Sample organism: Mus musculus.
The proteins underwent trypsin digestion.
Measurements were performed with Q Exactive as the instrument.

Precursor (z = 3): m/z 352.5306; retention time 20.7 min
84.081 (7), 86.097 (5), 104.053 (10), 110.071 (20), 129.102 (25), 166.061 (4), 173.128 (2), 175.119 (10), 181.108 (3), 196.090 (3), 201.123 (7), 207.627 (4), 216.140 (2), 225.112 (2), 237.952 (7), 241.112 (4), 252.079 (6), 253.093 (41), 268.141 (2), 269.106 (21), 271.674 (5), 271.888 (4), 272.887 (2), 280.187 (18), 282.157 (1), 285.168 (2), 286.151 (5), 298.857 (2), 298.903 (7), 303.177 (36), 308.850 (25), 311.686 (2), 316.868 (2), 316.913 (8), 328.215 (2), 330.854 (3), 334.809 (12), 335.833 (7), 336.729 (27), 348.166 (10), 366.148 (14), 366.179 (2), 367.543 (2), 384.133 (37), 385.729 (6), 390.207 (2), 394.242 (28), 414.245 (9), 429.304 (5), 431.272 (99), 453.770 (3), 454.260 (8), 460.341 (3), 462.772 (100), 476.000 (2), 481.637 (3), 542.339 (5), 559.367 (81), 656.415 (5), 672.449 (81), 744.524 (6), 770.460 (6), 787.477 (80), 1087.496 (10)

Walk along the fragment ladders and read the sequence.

In neutral form, the 3+ precursor at m/z 352.5306 has a mass of 1054.570 Da.

y series (read from the C-terminus; start 19.018, water plus a proton):
y1 175.119: +156.101 = R
y2 303.177: +128.058 = Q
y3 431.272: +128.095 = K
y4 559.367: +128.095 = K
y5 672.449: +113.082 = L/I
y6 787.477: +115.028 = D
MH+ minus the last y ion: 268.10 = a gap, perhaps H + M

Start at 1.007 (a proton) and follow the b series from the N-terminus:
b2 269.106: +268.099 = a gap, perhaps H + M
b3 384.133: +115.027 = D

Combined: [268.099 Da]DLKKQR. These steps give only the mass of each gap. I and L are not distinguished.

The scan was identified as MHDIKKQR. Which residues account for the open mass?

MH accounts for the 268.099 gap (calc. 268.099).
Its calculated mass is 1054.571 Da, and the precursor gives 1054.570.

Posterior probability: 99%
Ions assigned: imm. K-NH3 = 84.081, imm. L/I = 86.097, imm. M = 104.053, imm. H = 110.071, y1 = 175.119, y3-NH3++ = 207.627, y3++ = 216.140, a2 = 241.112, internal HD = 253.093, b2 = 269.106, y4-NH3++ = 271.674, y4++ = 280.187, y2-H2O = 285.168, y2-NH3 = 286.151, y2 = 303.177, y7+++ = 308.850, y5-NH3++ = 328.215, y5++ = 336.729, internal HDI = 366.179, b3 = 384.133, y6-NH3++ = 385.729, y6++ = 394.242, y3-NH3 = 414.245, y3 = 431.272, y7-H2O++ = 453.770, y7-NH3++ = 454.260, y7++ = 462.772, y4-NH3 = 542.339, y4 = 559.367, y5 = 672.449, y6 = 787.477